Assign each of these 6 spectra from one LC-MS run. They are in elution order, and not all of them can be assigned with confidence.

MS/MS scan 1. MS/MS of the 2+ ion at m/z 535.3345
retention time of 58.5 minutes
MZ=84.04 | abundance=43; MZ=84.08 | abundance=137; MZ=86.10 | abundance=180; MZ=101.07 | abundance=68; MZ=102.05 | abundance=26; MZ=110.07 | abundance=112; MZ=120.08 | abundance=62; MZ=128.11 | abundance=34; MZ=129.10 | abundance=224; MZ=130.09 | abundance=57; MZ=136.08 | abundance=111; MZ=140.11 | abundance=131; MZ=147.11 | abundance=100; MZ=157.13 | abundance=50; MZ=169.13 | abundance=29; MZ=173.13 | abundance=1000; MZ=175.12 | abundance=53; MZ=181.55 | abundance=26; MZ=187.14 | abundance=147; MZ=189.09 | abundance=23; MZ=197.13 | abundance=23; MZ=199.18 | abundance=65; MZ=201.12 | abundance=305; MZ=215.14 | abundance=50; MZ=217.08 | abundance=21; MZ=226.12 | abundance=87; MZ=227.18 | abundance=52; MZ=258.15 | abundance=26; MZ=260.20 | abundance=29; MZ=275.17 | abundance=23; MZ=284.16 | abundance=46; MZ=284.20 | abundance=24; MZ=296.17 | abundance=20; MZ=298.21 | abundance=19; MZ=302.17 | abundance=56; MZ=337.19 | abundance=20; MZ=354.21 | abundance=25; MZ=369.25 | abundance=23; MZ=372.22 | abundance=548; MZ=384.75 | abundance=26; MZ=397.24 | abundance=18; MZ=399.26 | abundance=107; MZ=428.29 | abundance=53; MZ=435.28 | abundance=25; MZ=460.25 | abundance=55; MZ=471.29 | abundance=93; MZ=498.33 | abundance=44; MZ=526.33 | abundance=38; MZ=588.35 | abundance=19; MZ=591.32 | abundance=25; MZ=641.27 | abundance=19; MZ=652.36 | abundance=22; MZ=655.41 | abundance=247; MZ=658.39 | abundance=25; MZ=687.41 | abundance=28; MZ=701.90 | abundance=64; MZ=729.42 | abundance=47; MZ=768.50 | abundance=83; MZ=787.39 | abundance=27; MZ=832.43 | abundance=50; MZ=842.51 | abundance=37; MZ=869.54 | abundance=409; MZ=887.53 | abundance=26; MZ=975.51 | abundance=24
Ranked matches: {"TVTIK(prop)VPQK": "fairly high, 90%"}
Formula: C49H88N12O14
Theoretical neutral mass: 1068.6543 Da
Explained intensity: 76%
Matched peaks: 84.04 immonium Q-NH3 | 84.08 immonium K-NH3 | 86.10 immonium L/I | 101.07 immonium Q | 129.10 y1-H2O | 130.09 y1-NH3 | 147.11 y1 | 169.13 internal VP-CO | 173.13 a2 | 187.14 internal TI-CO | 197.13 internal VP | 201.12 b2 | 215.14 internal TI | 226.12 internal PQ | 258.15 y2-NH3 | 275.17 y2 | 284.16 b3-H2O | 284.20 internal K(prop)V | 298.21 internal IK(prop) | 302.17 b3 | 354.21 y3-H2O | 372.22 y3 | 384.75 y6++ | 397.24 b4-H2O | 399.26 internal TIK(prop) | 435.28 y7++ | 471.29 y4 | 498.33 internal VTIK(prop) | 526.33 p-H2O++ | 655.41 y5 | 768.50 y6 | 869.54 y7

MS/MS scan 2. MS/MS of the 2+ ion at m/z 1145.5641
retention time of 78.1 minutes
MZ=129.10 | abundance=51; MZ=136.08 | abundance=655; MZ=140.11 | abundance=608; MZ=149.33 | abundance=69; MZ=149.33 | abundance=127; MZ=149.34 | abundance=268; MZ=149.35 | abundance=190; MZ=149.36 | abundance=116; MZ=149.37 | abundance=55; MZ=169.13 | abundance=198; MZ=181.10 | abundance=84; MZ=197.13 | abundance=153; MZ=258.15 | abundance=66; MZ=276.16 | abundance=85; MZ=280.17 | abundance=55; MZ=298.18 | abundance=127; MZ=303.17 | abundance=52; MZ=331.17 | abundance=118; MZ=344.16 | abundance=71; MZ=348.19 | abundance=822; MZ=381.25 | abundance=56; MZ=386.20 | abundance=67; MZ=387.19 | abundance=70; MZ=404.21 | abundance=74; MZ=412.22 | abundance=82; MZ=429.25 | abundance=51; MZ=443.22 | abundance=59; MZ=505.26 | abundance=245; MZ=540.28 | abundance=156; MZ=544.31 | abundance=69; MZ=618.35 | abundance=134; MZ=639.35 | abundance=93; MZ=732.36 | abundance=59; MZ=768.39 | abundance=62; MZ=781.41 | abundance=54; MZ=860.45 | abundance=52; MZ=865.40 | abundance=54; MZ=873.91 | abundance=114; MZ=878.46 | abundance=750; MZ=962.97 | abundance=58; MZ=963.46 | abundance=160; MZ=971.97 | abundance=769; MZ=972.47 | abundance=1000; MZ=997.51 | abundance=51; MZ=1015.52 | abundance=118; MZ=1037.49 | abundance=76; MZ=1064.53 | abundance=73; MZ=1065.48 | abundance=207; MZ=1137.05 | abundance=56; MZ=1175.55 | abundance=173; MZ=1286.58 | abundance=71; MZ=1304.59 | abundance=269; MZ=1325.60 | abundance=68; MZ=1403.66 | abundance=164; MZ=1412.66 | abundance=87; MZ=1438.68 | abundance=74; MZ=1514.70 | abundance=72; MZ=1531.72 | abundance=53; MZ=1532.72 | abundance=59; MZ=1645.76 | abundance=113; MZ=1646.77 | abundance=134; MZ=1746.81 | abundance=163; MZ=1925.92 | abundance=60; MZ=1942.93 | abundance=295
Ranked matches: {"YK(prop)PVTNQVEC(cam)HPYLTQEK": "fairly high, 90%"}
Formula: C102H156N26O32S
Theoretical neutral mass: 2289.1100 Da
Explained intensity: 80%
Matched peaks: 129.10 y1-H2O | 136.08 immonium Y | 169.13 internal PV-CO | 197.13 internal PV | 258.15 y2-H2O | 276.16 y2 | 280.17 internal PVT-H2O | 298.18 internal PVT | 331.17 b2-NH3 | 344.16 internal TNQ | 348.19 b2 | 381.25 internal K(prop)PV | 386.20 y3-H2O | 387.19 y3-NH3 | 404.21 y3 | 412.22 internal PVTN | 443.22 internal VTNQ | 505.26 y4 | 540.28 internal PVTNQ | 544.31 b4 | 618.35 y5 | 639.35 internal PVTNQV | 732.36 internal PYLTQE | 781.41 y6 | 860.45 y7-H2O | 865.40 y14-NH3++ | 873.91 y14++ | 878.46 y7 | 962.97 y16-H2O++ | 963.46 y16-NH3++ | 971.97 y16++ | 972.47 y16++ M+1 | 997.51 y8-H2O | 1015.52 y8 | 1137.05 p-NH3++ | 1175.55 y9 | 1286.58 y10-H2O | 1304.59 y10 | 1403.66 y11 | 1412.66 b11 | 1514.70 y12-NH3 | 1531.72 y12 | 1532.72 y12 M+1 | 1645.76 y13 | 1646.77 y13 M+1 | 1746.81 y14 | 1925.92 y16-NH3 | 1942.93 y16

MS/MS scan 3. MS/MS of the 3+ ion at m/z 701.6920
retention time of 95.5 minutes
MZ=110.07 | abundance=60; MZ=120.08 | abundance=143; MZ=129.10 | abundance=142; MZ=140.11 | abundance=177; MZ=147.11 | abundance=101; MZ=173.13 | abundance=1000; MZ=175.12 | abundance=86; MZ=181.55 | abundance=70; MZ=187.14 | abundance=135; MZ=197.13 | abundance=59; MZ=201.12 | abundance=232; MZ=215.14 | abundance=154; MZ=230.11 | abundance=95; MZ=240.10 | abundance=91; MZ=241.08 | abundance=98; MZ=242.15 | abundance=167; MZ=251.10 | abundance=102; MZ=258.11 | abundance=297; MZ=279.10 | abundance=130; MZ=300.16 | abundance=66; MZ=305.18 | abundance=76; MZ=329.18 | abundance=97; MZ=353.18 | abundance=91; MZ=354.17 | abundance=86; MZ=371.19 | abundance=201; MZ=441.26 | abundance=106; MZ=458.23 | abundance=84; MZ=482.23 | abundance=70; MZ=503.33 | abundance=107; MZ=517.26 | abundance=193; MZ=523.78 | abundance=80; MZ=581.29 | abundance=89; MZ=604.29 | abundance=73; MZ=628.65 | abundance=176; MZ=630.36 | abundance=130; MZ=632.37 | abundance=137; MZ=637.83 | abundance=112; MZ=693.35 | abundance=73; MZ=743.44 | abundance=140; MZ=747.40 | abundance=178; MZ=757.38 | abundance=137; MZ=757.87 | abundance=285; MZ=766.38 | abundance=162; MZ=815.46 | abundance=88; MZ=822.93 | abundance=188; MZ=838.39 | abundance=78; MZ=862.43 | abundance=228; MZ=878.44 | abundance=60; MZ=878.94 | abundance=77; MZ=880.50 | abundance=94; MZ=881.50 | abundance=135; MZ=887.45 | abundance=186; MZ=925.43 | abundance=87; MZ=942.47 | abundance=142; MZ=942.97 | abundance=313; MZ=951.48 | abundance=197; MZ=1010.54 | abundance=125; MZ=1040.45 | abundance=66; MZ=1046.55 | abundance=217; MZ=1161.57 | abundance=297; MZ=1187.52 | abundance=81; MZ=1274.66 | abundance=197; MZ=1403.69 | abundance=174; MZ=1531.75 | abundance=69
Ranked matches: {"SIQEIQELDK(prop)DDESLRK isolated at M+1": "fairly high, 90%"}
Formula: C88H148N24O35
Theoretical neutral mass: 2101.0539 Da
Explained intensity: 68%
Matched peaks: 129.10 y1-H2O | 147.11 y1 | 173.13 a2 | 201.12 b2 | 230.11 internal QE-CO | 240.10 internal QE-H2O | 242.15 internal IQ | 258.11 internal QE | 300.16 internal DK(prop) | 329.18 b3 | 353.18 internal IQE-H2O | 371.19 internal IQE | 458.23 b4 | 503.33 y4 | 523.78 y8++ | 581.29 y9++ | 632.37 y5 | 637.83 y10++ | 693.35 y11-H2O++ | 747.40 y6 | 757.38 y12-H2O++ | 757.87 y12-NH3++ | 766.38 y12++ | 822.93 y13++ | 862.43 y7 | 878.44 y14-H2O++ | 878.94 y14-NH3++ | 887.45 y14++ | 942.47 y15-H2O++ | 942.97 y15-NH3++ | 951.48 y15++ | 1046.55 y8 | 1161.57 y9 | 1274.66 y10 | 1403.69 y11 | 1531.75 y12

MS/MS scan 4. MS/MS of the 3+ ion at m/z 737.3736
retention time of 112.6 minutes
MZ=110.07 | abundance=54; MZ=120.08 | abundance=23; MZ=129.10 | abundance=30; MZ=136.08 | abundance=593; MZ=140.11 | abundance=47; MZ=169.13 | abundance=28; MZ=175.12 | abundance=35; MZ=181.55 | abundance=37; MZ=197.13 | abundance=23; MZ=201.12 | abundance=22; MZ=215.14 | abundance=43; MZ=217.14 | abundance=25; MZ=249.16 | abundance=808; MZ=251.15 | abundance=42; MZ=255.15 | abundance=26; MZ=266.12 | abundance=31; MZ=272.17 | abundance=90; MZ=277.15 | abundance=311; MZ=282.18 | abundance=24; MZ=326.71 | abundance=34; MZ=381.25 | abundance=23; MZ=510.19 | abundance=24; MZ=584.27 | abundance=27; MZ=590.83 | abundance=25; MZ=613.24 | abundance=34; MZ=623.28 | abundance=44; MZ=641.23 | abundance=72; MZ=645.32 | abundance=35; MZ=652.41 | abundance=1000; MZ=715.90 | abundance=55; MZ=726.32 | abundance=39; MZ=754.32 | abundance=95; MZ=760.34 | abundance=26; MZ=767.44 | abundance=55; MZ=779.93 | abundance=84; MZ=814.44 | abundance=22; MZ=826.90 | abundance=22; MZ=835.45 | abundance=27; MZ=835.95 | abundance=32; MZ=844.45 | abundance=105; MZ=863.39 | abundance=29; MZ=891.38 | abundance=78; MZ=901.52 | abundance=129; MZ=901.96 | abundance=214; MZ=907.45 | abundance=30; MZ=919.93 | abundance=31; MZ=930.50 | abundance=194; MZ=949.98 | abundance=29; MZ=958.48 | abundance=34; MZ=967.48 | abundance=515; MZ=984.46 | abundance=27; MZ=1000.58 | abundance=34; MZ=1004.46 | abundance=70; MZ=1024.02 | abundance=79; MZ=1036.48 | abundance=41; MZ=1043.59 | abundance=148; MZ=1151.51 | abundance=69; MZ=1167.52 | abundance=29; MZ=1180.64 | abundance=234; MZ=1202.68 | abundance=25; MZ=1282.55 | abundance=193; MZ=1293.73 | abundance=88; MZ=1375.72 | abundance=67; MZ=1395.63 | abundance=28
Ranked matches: {"YLMDEGAHLHIYDPK(prop)VPR": "fairly high, 85%"}
Formula: C101H152N26O28S
Theoretical neutral mass: 2209.0990 Da
Explained intensity: 77%
Matched peaks: 110.07 immonium H | 136.08 immonium Y | 169.13 internal VP-CO | 175.12 y1 | 197.13 internal VP | 249.16 a2 | 251.15 internal HL | 255.15 y2-NH3 | 266.12 internal GAH | 272.17 y2 | 277.15 b2 | 282.18 internal PK(prop) | 326.71 y5++ | 381.25 internal PK(prop)V | 584.27 b10++ | 590.83 y9++ | 645.32 y16+++ | 652.41 y5 | 715.90 y11++ | 767.44 y6 | 779.93 y13++ | 835.45 y14-H2O++ | 835.95 y14-H2O++ M+1 | 844.45 y14++ | 901.96 y15++ | 930.50 y7 | 958.48 y16-H2O++ | 967.48 y16++ | 1024.02 y17++ | 1043.59 y8 | 1167.52 b10 | 1180.64 y9 | 1293.73 y10

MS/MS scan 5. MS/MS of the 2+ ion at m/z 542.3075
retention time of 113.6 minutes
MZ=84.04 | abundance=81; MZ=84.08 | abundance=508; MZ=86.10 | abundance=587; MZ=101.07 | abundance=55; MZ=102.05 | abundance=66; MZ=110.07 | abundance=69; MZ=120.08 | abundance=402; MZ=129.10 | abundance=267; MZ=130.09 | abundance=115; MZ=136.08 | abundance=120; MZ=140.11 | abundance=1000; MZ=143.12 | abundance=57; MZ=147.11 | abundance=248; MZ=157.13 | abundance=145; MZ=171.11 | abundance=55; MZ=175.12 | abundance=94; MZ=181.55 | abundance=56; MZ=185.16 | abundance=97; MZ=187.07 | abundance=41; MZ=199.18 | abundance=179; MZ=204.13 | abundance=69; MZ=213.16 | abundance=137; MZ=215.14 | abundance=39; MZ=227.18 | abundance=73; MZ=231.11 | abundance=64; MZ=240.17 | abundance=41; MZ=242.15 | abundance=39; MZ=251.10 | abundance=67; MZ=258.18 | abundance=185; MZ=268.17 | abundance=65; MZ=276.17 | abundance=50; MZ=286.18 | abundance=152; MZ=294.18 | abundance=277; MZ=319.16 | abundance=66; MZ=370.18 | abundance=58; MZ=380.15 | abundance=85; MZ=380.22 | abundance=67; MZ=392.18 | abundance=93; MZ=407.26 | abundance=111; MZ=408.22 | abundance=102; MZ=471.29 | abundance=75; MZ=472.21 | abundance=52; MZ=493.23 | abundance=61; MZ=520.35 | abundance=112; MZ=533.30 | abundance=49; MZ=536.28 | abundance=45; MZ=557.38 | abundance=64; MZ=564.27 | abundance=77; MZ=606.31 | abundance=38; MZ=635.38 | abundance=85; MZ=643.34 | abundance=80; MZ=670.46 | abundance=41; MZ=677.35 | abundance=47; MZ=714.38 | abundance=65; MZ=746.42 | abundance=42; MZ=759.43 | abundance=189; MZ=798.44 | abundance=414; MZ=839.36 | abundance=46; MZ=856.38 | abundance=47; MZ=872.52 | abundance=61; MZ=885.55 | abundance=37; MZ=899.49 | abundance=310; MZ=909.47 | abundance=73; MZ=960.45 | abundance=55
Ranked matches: {"K(prop)TYDLLFK": "fairly high, 90%"}
Formula: C53H82N10O14
Theoretical neutral mass: 1082.6012 Da
Explained intensity: 58%
Matched peaks: 84.08 immonium K-NH3 | 86.10 immonium L/I | 120.08 immonium F | 129.10 y1-H2O | 130.09 y1-NH3 | 136.08 immonium Y | 147.11 y1 | 157.13 a1 | 199.18 internal LL-CO | 227.18 internal LL | 258.18 a2 | 268.17 b2-H2O | 276.17 y2-H2O | 286.18 b2 | 294.18 y2 | 380.15 internal TYD | 392.18 internal YDL | 407.26 y3 | 493.23 internal TYDL | 520.35 y4 | 533.30 p-H2O++ | 564.27 b4 | 635.38 y5 | 677.35 b5 | 798.44 y6 | 899.49 y7

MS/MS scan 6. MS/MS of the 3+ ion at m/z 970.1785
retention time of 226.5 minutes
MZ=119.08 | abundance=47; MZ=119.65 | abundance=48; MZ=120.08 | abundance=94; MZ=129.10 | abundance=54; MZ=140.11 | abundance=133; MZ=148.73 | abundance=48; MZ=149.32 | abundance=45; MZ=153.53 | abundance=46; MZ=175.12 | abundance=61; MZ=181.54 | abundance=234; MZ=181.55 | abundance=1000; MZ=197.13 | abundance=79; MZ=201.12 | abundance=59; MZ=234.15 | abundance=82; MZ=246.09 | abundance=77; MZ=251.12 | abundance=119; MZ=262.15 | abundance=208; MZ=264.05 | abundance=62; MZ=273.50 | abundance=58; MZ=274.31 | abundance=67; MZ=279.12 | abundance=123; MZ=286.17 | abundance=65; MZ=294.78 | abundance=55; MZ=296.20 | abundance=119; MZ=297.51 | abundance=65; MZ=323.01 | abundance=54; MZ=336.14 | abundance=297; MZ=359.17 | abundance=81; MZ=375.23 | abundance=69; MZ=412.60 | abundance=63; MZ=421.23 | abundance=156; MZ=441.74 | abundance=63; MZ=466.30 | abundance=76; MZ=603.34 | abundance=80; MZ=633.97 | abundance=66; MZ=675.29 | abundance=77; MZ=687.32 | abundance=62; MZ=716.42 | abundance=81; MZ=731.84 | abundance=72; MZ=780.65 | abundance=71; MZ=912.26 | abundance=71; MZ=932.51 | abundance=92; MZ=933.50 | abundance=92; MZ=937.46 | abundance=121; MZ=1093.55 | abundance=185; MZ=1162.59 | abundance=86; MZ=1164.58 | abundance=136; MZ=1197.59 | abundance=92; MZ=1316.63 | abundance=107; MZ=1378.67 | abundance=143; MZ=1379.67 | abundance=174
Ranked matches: {"MFGIPVVVAVNAFK(prop)TDTESELDLISR isolated at M+1": "low, 40%"}
Matched peaks: 120.08 immonium F | 175.12 y1 | 251.12 a2 | 262.15 y2 | 279.12 b2 | 296.20 internal PVV | 336.14 b3 | 375.23 y3 | 466.30 internal PVVVA | 603.34 y5 | 716.42 y6 | 932.51 y8 | 1162.59 y10 | 1378.67 y12 | 1379.67 y12 M+1

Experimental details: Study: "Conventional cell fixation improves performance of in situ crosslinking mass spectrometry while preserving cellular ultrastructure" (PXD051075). Species in the dataset: Escherichia coli and Homo sapiens. The study tests whether pre-fixing cells with 4% formaldehyde, optionally followed by Triton X-100 permeabilization, preserves cell structure and improves in situ protein labeling and crosslinking for crosslinking mass spectrometry. These runs are monovalent NHS-ester labeling experiments in A549 lung carcinoma cells, comparing live cells with formaldehyde-fixed and fixed plus permeabilized cells, to measure the percent of the proteome labeled. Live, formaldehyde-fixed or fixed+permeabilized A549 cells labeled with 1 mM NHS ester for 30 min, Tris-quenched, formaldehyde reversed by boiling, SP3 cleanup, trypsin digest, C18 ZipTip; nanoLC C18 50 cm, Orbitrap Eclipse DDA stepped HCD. The sample: strain: A549; material: cells; treatment: no fixation; dose: 1 mM labeling reagent; time: 30 min labeling; medium: Ham's F-12K with 10% FBS. Proteins were subjected to digestion with trypsin. Spectra were acquired by HCD fragmentation; the instrument was Orbitrap Eclipse.